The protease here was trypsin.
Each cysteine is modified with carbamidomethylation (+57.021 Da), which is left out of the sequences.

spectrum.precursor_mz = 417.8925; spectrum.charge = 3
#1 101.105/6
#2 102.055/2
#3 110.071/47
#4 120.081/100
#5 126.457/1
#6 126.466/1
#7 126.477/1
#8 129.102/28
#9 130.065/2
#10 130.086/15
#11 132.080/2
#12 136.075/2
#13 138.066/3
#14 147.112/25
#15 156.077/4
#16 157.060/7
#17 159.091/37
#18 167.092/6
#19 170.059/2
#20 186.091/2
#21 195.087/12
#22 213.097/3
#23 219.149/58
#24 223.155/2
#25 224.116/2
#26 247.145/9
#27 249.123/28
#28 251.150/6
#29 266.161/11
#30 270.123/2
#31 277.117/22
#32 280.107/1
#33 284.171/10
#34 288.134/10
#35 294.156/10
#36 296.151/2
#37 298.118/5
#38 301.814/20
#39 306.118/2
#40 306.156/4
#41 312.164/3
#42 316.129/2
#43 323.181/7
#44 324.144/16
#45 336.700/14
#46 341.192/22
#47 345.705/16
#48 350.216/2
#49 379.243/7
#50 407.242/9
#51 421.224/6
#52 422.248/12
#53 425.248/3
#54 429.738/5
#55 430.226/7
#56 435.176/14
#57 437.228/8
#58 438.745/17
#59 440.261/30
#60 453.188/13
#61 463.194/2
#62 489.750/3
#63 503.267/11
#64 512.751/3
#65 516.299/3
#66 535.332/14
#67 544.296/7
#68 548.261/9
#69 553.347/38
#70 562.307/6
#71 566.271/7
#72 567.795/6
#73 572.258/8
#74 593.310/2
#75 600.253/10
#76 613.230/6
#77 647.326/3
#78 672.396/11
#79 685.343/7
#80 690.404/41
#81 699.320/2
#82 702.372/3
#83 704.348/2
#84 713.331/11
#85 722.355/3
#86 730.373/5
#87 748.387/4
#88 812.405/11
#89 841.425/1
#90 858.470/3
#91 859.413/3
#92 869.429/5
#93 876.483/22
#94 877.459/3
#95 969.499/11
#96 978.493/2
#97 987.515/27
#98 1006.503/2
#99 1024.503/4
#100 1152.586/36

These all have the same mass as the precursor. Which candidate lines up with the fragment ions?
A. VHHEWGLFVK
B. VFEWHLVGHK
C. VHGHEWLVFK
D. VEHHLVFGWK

VFEWHLVGHK, listed as B.

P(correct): 99%
Fragment ions: 102.055 -> Imm-E | 110.071 -> Imm-H | 120.081 -> Imm-F | 129.102 -> y1-H2O+ | 130.086 -> y1-NH3+ | 147.112 -> y1+ | 159.091 -> Imm-W | 167.092 -> internal GH-CO | 195.087 -> internal GH | 219.149 -> a2+ | 223.155 -> internal HL-CO | 247.145 -> b2+ | 249.123 -> internal FE-CO | 251.150 -> internal HL | 266.161 -> y2-H2O+ | 277.117 -> internal FE | 284.171 -> y2+ | 288.134 -> internal EW-CO | 294.156 -> internal VGH | 296.151 -> internal WH-CO | 298.118 -> internal EW-H2O | 316.129 -> internal EW | 323.181 -> y3-H2O+ | 324.144 -> internal WH | 341.192 -> y3+ | 345.705 -> y6++ | 350.216 -> internal HLV | 407.242 -> internal HLVG | 422.248 -> y4-H2O+ | 430.226 -> y7-NH3++ | 435.176 -> internal EWH-H2O | 437.228 -> internal WHL | 438.745 -> y7++ | 440.261 -> y4+ | 453.188 -> internal EWH | 463.194 -> internal FEW | 503.267 -> y8++ | 553.347 -> y5+ | 566.271 -> internal EWHL | 567.795 -> y9-H2O++ | 600.253 -> internal FEWH | 690.404 -> y6+ | 699.320 -> b5+ | 812.405 -> b6+ | 876.483 -> y7+ | 987.515 -> y8-H2O+ | 1152.586 -> y9+